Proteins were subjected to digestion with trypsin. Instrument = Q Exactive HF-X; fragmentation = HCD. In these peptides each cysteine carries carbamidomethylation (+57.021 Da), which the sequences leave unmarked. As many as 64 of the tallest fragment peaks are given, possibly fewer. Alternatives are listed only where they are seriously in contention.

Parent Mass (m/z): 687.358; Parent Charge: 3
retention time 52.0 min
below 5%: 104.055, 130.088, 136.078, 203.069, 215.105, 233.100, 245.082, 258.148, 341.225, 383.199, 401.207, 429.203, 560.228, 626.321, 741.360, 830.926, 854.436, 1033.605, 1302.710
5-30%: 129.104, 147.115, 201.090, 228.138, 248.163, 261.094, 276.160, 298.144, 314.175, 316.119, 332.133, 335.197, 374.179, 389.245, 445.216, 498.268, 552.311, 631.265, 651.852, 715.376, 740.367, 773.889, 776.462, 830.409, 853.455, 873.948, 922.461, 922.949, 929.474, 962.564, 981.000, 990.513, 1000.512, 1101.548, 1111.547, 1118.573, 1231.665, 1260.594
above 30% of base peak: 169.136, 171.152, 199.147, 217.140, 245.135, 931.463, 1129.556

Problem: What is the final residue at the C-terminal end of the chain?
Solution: K = lysine.

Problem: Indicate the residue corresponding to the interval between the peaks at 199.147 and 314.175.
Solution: They sit 115.028 apart, and that matches aspartate (D) (residue mass 115.027).

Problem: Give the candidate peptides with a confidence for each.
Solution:
#1 VVDSIDEAIQHINQYSTK, 0.99

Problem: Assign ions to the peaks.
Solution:
129.104 → y1-H2O
130.088 → y1-NH3
136.078 → immonium Y
147.115 → y1
171.152 → a2
199.147 → b2
201.090 → internal EA
203.069 → internal DS
215.105 → internal VD
228.138 → internal IN
245.082 → internal DE
248.163 → y2
314.175 → b3
316.119 → internal DEA
335.197 → y3
383.199 → b4-H2O
401.207 → b4
429.203 → internal IDEA
626.321 → y5
651.852 → y11++
740.367 → y6
773.889 → y13++
853.455 → y7
854.436 → b15-H2O++
873.948 → y15++
922.461 → y16-H2O++
922.949 → y16-NH3++
931.463 → y16++
981.000 → y17++
990.513 → y8
1101.548 → y9-NH3
1118.573 → y9
1231.665 → y10
Probably mixed in: LMEAVDYYLEK, 2+, precursor 687.35. Ions: b2 245.135, y2 276.160, b3 374.179, y3 389.245, b4 445.216, y4 552.311, y5 715.376, y6 830.409, y7 929.474, y8 1000.512, y9 1129.556, y10 1260.594